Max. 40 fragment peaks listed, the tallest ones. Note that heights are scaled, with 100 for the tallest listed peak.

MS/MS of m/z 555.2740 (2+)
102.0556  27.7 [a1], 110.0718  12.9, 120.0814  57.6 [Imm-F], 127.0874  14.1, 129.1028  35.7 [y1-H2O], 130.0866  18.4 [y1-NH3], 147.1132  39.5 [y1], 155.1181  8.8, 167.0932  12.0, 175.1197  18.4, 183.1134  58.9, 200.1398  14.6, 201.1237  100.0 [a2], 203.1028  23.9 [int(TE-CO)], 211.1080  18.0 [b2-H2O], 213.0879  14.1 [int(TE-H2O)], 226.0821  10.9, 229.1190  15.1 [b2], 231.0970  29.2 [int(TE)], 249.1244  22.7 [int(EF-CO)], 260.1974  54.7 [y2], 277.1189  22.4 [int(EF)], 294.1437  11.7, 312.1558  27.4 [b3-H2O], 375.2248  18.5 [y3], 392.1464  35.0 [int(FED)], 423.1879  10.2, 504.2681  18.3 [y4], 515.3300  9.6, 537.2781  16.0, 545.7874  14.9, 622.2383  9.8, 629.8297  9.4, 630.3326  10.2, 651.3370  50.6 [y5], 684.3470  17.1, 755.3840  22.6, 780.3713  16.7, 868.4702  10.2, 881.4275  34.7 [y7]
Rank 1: EVTEFEDIK [firm]
Explained intensity: 68%
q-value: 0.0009
Measured neutral mass: 1108.533 Da
Order taken from the database: E1-V2, T3-E4

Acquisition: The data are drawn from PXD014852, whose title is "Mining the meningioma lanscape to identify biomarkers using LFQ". In terms of species, the sample is from Homo sapiens. Proteolysis: trypsin. Fragment spectra were generated by HCD and measured on Q Exactive.